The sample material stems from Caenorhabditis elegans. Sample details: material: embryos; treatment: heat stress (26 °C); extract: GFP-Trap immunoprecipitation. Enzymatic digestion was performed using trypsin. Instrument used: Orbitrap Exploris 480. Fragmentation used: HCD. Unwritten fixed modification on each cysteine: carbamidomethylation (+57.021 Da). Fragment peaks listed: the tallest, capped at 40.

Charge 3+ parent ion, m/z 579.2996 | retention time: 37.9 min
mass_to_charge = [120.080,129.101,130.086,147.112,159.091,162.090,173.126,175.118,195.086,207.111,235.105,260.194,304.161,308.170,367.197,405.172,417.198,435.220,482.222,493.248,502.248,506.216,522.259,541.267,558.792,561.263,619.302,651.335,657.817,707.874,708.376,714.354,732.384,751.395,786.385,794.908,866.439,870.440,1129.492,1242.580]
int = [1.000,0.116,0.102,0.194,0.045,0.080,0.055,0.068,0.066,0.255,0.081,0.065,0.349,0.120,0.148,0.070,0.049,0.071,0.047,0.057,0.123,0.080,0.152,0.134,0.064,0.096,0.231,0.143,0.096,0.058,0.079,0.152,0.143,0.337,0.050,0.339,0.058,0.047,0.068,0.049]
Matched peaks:
- y1 +K, 147.11
- y2 +L, 260.19
- y9^2, 558.79
- y11^2 +NA, 651.34
- y12^2 +L, 707.87
- y13^2 +S, 751.40
- y14^2 +S, 794.91
- b2 +FS, 235.11
- b4 +SL, 435.22
- y1-H2O, 129.10
- y1-NH3, 130.09
- b14-H2O^2, 786.39
- a2, 207.11
- immonium F, 120.08
- y12^2 isotope, 708.38
Candidate peptides:
- FSSLNAEDRDVELLK (confidence 0.99)
Chemical formula: C75H122N20O27
Calculated mass: 1734.8788 Da
Bonds covered: 7 of 14
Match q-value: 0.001
From protein: Hepatocellular carcinoma-associated antigen 59 (CELE_T23G11.4, Q9XVH9)
Protein positions: 142-156
Taxon: Caenorhabditis elegans
Measured neutral mass: 1734.877 Da
Residues whose order the peaks leave open: N5-A6, E7-L13